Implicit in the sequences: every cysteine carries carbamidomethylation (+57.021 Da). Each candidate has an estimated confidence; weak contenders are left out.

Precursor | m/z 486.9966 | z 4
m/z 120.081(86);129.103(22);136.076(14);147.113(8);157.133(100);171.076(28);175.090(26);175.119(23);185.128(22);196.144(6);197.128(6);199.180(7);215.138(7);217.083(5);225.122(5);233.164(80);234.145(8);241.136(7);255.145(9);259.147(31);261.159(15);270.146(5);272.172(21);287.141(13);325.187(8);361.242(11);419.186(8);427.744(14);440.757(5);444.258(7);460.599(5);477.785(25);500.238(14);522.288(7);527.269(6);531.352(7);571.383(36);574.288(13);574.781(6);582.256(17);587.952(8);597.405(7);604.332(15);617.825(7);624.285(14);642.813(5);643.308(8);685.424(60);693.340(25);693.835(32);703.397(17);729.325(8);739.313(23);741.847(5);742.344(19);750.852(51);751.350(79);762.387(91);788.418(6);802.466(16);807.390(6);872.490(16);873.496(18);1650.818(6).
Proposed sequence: AIFIDTHNRN(+0.98)SGAFQPR - toss-up, 55%; AIFIDTHN(+0.98)RNSGAFQPR - long shot, 35%
Too few site-determining ions to place the modification firmly.
Source protein: Protein Wnt-10b (WNT10B, O00744) | Observed mass: 1943.957 Da
Annotated peaks (best match): 157.133 = a2 | 762.387 = y7 | 120.081 = imm F | 751.350 = y13(2+) 13C | 750.852 = y13(2+) | 693.835 = y12(2+) 13C | 693.340 = y12(2+) | 175.119 = y1 | 185.128 = b2 | 272.172 = y2 | 742.344 = y13-17(2+) | 574.288 = y10(2+) | 255.145 = y2-17 | 807.390 = y14(2+) | 741.847 = y13-18(2+) | 642.813 = y11(2+)

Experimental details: Organism of origin: Homo sapiens. Proteins were cut into peptides with trypsin. Frag. method: HCD.